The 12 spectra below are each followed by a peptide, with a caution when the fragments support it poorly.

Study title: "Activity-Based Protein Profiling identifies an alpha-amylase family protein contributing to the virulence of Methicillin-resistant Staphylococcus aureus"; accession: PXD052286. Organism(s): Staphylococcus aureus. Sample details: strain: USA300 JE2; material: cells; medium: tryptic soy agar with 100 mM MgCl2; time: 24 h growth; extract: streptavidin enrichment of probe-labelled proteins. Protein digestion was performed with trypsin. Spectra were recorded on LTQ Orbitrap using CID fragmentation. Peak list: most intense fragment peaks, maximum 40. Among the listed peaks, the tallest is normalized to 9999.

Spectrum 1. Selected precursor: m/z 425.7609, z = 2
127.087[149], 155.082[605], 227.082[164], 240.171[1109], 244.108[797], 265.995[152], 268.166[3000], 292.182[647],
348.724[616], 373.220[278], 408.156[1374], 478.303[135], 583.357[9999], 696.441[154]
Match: PGLISHVK
Estimated confidence: tentative, 50%
Other candidates: none in contention
Fragment ions: [(583.357, "y5"), (292.182, "y5^2"), (696.441, "y6"), (348.724, "y6^2"), (155.082, "b2"), (268.166, "b3"), (127.087, "a2"), (240.171, "a3")]

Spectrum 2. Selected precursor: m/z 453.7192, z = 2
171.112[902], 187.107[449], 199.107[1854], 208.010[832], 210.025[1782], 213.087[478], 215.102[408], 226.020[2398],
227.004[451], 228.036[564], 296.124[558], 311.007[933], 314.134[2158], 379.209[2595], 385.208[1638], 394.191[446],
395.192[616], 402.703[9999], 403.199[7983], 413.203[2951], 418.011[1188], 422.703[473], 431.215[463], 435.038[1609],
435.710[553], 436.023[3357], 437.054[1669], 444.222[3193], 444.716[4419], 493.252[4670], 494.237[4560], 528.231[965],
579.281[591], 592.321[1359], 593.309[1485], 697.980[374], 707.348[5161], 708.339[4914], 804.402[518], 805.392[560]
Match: TPDVN[Deamidated]GFR
Estimated confidence: confident, 99%
Other candidates: none in contention
Calculated monoisotopic mass: 905.4243 Da
Intensity explained: 49%
Protein's organism: Staphylococcus aureus
Residues the ladder does not order: G6-R8
Fragment ions: [(379.209, "y3"), (494.237, "y4"), (593.309, "y5"), (708.339, "y6"), (805.392, "y7"), (403.199, "y7^2"), (199.107, "b2"), (314.134, "b3"), (413.203, "b4"), (528.231, "b5"), (394.191, "y7-H2O^2"), (296.124, "b3-H2O"), (395.192, "b4-H2O"), (171.112, "a2"), (385.208, "a4"), (444.716, "precursor-H2O^2"), (187.107, "int DV-CO"), (213.087, "int PD"), (215.102, "int DV")]

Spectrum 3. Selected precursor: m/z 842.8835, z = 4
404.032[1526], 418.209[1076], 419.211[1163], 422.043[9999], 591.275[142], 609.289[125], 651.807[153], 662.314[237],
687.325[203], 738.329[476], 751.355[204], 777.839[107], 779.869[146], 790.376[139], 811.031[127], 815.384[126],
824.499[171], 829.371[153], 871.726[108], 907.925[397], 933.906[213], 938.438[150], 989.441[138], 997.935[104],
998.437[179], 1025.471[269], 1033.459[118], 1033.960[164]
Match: VYEQAAQQQQQAQGANAGQNNDSTVEDAEFK with an M+1 precursor
Estimated confidence: fairly confident, 90%
Other candidates: none in contention
Calculated monoisotopic mass: 3366.4985 Da
Intensity explained: 20%
Protein's organism: Staphylococcus aureus
Residues the ladder does not order: V1-A5, G14-D22, D27-K31
Fragment ions: [(609.289, "y5"), (738.329, "y6"), (419.211, "y7^2"), (938.438, "y8"), (1025.471, "y9"), (933.906, "y18^2"), (997.935, "y19^2"), (1033.459, "y20^2"), (591.275, "b5"), (662.314, "b6"), (790.376, "b7"), (989.441, "y19-NH3^2"), (998.437, "y19^2 13C"), (1033.960, "y20^2 13C")]

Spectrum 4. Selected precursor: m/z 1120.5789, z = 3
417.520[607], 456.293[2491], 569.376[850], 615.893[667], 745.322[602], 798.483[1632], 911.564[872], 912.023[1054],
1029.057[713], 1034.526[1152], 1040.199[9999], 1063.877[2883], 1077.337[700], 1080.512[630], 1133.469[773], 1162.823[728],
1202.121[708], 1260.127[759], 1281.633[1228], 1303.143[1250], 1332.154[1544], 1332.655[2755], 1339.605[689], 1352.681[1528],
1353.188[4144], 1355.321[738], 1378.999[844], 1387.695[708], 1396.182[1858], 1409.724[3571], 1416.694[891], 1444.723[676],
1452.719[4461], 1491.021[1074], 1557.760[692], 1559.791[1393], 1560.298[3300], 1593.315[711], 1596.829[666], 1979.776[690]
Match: AVAPGFIVSDMTDALSDELKEQMLTQIPLAR
Estimated confidence: fairly confident, 90%
Other candidates: none in contention
Calculated monoisotopic mass: 3358.7153 Da
Intensity explained: 69%
Protein's organism: Staphylococcus aureus
Termini: one end was not made by the enzyme
Residues the ladder does not order: A1-V2, P4-I7, S9-D10, M11-M23, P28-A30
Fragment ions: [(456.293, "y4"), (569.376, "y5"), (798.483, "y7"), (911.564, "y8"), (1202.121, "y21^2"), (1303.143, "y23^2"), (1352.681, "y24^2"), (1559.791, "y28^2"), (1040.199, "y28^3"), (1063.877, "y29^3"), (1281.633, "b24^2"), (1332.154, "b25^2"), (1396.182, "b26^2"), (1452.719, "b27^2"), (1593.315, "b30^2"), (1332.655, "b25^2 13C"), (1353.188, "y24^2 13C"), (1560.298, "y28^2 13C")]

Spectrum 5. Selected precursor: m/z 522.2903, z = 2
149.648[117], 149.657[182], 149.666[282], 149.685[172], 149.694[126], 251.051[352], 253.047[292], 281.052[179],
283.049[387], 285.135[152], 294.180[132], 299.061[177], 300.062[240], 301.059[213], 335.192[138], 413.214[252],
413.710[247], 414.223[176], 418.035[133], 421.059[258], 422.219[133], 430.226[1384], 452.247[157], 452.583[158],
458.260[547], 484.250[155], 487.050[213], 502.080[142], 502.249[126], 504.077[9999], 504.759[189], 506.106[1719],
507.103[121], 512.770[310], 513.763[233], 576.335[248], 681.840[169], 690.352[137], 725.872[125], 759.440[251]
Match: AGPEIAVASTK
Estimated confidence: tentative, 60%
Other candidates: none in contention
Fragment ions: [(335.192, "y3"), (576.335, "y6"), (458.260, "y9^2")]

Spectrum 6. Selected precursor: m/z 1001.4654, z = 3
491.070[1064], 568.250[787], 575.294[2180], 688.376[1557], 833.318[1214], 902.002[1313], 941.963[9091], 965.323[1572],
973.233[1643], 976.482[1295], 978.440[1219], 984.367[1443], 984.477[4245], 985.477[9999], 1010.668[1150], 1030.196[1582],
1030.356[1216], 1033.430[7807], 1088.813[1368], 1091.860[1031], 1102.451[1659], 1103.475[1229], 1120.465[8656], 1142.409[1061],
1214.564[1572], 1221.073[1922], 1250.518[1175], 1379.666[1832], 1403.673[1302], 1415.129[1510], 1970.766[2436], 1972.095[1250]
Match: AMDPFN[Deamidated]GGEISPGPEVQTDEEILDWVR
Estimated confidence: tentative, 55%
Other candidates: none in contention
Fragment ions: [(575.294, "y4"), (688.376, "y5"), (1403.673, "y11"), (941.963, "y16^2"), (985.477, "y17^2"), (1221.073, "y22^2"), (1033.430, "b10"), (1120.465, "b11"), (976.482, "y17-H2O^2"), (1102.451, "b11-H2O")]

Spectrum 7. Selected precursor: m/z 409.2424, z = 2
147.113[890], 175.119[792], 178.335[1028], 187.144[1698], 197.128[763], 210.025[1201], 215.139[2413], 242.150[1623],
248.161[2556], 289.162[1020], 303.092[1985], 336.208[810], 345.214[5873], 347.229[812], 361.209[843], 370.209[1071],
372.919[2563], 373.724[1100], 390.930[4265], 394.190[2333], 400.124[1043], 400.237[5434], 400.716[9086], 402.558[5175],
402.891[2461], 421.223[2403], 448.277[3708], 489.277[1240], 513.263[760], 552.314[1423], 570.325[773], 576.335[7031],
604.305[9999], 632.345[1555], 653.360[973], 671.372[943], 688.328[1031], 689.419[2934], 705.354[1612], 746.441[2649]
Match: AGLQTVTK
Estimated confidence: confident, 99%
Other candidates: none in contention
Calculated monoisotopic mass: 816.4705 Da
Intensity explained: 41%
Protein's organism: Staphylococcus aureus
Termini: one end was not made by the enzyme
Residues the ladder does not order: none
Fragment ions: [(147.113, "y1"), (248.161, "y2"), (347.229, "y3"), (448.277, "y4"), (576.335, "y5"), (689.419, "y6"), (345.214, "y6^2"), (746.441, "y7"), (373.724, "y7^2"), (242.150, "b3"), (370.209, "b4"), (570.325, "b6"), (671.372, "b7"), (336.208, "y6-H2O^2"), (552.314, "b6-H2O"), (653.360, "b7-H2O"), (400.237, "precursor-H2O^2")]

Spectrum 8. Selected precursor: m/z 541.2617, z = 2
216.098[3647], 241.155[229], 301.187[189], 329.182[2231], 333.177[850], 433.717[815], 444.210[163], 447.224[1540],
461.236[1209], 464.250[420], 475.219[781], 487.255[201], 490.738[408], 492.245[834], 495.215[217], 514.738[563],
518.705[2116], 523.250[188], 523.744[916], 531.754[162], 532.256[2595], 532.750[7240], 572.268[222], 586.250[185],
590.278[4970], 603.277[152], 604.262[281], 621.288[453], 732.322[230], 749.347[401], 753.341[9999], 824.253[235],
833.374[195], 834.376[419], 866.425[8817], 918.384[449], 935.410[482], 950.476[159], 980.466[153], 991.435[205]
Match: TNLYEQGEK
Estimated confidence: confident, 99%
Other candidates: none in contention
Calculated monoisotopic mass: 1080.5088 Da
Intensity explained: 86%
Protein's organism: Staphylococcus aureus
Termini: one end was not made by the enzyme
Residues the ladder does not order: G7-E8
Fragment ions: [(333.177, "y3"), (461.236, "y4"), (590.278, "y5"), (753.341, "y6"), (866.425, "y7"), (433.717, "y7^2"), (980.466, "y8"), (490.738, "y8^2"), (216.098, "b2"), (329.182, "b3"), (492.245, "b4"), (621.288, "b5"), (749.347, "b6"), (935.410, "b8"), (444.210, "y4-NH3"), (572.268, "y5-H2O"), (475.219, "b4-NH3"), (603.277, "b5-H2O"), (604.262, "b5-NH3"), (732.322, "b6-NH3"), (918.384, "b8-NH3"), (301.187, "a3"), (464.250, "a4"), (532.256, "precursor-H2O^2"), (532.750, "precursor-NH3^2")]

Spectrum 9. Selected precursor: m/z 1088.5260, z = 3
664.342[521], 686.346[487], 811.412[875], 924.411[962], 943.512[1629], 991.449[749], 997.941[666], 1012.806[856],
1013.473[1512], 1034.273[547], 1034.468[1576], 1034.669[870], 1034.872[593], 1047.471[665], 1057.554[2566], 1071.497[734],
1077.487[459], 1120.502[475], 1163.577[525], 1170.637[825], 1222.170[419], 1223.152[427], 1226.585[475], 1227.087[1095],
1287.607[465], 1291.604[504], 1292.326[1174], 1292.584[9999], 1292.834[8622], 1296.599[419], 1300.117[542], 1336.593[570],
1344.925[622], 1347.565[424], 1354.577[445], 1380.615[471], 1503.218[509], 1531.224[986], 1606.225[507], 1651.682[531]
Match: QYIN[Deamidated]GEWVESNSNETIEVINPATEEVIGK
Estimated confidence: tentative, 55%
Other candidates: none in contention
Fragment ions: [(943.512, "y9"), (1057.554, "y10"), (1170.637, "y11"), (991.449, "b8"), (1120.502, "b9"), (1651.682, "b14")]

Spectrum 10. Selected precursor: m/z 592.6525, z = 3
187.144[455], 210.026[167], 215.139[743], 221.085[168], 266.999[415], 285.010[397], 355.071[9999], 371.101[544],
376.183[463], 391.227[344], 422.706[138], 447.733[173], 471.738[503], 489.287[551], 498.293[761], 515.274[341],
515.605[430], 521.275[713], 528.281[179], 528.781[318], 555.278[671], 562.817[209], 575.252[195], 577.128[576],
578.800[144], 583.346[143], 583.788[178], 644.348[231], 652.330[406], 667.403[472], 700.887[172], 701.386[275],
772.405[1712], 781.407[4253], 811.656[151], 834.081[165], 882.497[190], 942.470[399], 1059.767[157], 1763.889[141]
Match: TIPELINTIEYLNDK
Estimated confidence: fairly confident, 90%
Other candidates: none in contention
Calculated monoisotopic mass: 1774.9353 Da
Intensity explained: 36%
Termini: one end was not made by the enzyme
Residues the ladder does not order: T1-I2, P3-I6, N7-T8, I9-E10, Y11-L12, N13-K15
Fragment ions: [(376.183, "y3"), (652.330, "y5"), (447.733, "y7^2"), (555.278, "y9^2"), (781.407, "y13^2"), (521.275, "y13^3"), (215.139, "b2"), (667.403, "b6"), (882.497, "b8"), (772.405, "y13-H2O^2"), (187.144, "a2")]

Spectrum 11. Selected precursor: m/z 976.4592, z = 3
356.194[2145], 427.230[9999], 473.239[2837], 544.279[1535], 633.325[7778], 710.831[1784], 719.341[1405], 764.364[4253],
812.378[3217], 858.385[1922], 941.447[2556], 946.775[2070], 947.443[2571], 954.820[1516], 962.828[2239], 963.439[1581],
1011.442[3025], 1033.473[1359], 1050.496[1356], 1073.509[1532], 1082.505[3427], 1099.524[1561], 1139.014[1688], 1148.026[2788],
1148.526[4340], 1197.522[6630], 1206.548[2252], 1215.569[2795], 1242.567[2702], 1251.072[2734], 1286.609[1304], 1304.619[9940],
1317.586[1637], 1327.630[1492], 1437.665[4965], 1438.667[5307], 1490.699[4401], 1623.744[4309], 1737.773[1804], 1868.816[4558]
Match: NQLAPGTEGGFTTYWPTNEVMPIFDAA
Estimated confidence: tentative, 60%
Other candidates: none in contention
Fragment ions: [(633.325, "y6"), (764.364, "y7"), (1304.619, "y12"), (1490.699, "y13"), (356.194, "b3"), (427.230, "b4"), (1437.665, "b14"), (1623.744, "b15"), (1286.609, "y12-H2O"), (1737.773, "y15-NH3"), (473.239, "int PIFD"), (544.279, "int PIFDA"), (1438.667, "b14 13C")]

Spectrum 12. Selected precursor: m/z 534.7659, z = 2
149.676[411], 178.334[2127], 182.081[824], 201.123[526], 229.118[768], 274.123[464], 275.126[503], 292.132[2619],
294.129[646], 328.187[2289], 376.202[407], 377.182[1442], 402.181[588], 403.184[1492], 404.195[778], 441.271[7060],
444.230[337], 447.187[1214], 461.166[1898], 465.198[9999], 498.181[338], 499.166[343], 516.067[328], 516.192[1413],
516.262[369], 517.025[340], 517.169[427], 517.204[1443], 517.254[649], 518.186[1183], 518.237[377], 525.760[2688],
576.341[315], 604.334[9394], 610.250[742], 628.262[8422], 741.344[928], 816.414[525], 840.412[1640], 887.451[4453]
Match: DIVIYPDAY
Estimated confidence: confident, 99%
Other candidates: none in contention
Calculated monoisotopic mass: 1067.5175 Da
Intensity explained: 71%
Termini: one end was not made by the enzyme
Residues the ladder does not order: D1-I2, P6-D7
Fragment ions: [(182.081, "y1"), (465.198, "y4"), (628.262, "y5"), (741.344, "y6"), (840.412, "y7"), (229.118, "b2"), (328.187, "b3"), (441.271, "b4"), (604.334, "b5"), (816.414, "b7"), (887.451, "b8"), (447.187, "y4-H2O"), (610.250, "y5-H2O"), (201.123, "a2"), (576.341, "a5"), (525.760, "precursor-H2O^2")]